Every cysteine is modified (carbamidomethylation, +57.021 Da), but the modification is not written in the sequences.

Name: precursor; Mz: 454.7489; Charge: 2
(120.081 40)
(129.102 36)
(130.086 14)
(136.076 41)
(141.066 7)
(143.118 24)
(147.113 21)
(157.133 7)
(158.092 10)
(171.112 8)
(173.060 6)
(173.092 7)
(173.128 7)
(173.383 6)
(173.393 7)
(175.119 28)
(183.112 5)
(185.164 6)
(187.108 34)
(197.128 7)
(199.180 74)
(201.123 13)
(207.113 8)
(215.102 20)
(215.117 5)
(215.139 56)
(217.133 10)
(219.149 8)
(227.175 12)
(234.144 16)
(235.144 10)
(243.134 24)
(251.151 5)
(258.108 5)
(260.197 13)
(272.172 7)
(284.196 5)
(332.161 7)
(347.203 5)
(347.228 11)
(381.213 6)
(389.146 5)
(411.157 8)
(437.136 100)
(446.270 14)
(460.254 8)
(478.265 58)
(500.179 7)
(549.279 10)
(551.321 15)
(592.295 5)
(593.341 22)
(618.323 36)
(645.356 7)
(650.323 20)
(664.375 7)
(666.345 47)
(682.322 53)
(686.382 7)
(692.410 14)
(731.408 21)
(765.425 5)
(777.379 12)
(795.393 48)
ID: LLGM(+15.99)PFSK (confidence 99%)
Modified residues: oxidation on M4 | Theoretical neutral mass: 907.4837 Da | Precursor mass error: -0.5 ppm | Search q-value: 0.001 | Precursor neutral mass: 907.483 Da
Matched peaks: [(199.180, "a2"), (478.265, "y4"), (682.322, "y6"), (120.081, "F immonium"), (618.323, "y6-CH4SO"), (129.102, "y1-H2O"), (731.408, "y7-CH4SO"), (147.113, "y1"), (234.144, "y2"), (130.086, "y1-NH3"), (227.175, "b2"), (460.254, "y4-H2O"), (332.161, "internal-PFS"), (381.213, "y3"), (284.196, "b3")]

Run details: The sample: organism: human gut microbiota; material: fecal microbes (stool). Digest: trypsin. Data were collected with HCD fragmentation on Orbitrap Fusion.